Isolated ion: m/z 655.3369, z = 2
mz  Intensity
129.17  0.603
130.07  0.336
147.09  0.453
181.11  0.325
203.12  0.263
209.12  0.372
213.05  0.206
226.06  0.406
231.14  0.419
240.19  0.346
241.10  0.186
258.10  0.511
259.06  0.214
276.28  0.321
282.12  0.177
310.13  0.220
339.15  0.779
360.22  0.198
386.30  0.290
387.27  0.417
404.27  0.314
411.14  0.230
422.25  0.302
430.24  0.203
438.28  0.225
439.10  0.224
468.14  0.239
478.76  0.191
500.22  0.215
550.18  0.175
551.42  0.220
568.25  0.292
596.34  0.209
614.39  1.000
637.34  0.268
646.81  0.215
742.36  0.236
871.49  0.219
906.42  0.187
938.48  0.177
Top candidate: [Ammonia-loss]-QPTEEKPIQEK (almost certain)
Modifications: ammonia loss on the N-terminus
Molecular formula: C57H92N14O21
Theoretical neutral mass: 1308.6561 Da
Cleavages seen: 8 of 10
Peak labels: 129.17 = y1-H2O; 147.09 = y1; 181.11 = a2; 209.12 = b2; 276.28 = y2; 282.12 = a3; 310.13 = b3; 386.30 = y3-H2O; 404.27 = y3; 411.14 = a4; 422.25 = b4-NH3; 500.22 = y4-NH3; 550.18 = b5-H2O; 551.42 = y9 2+; 568.25 = b5; 596.34 = y5-H2O; 614.39 = y5; 742.36 = y6; 871.49 = y7; 906.42 = b8

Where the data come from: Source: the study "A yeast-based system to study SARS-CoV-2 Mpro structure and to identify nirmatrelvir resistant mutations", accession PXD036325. The study covers Saccharomyces cerevisiae and Caenorhabditis elegans. Sample conditions: strain: BY4741 pdr5 deletion; material: whole-cell lysate; medium: SC-Ura with 2% galactose; time: 6 h galactose induction. Measurements were performed with Orbitrap Fusion Lumos as the instrument. Low-resolution MS/MS; allow 0.5 m/z on fragment masses.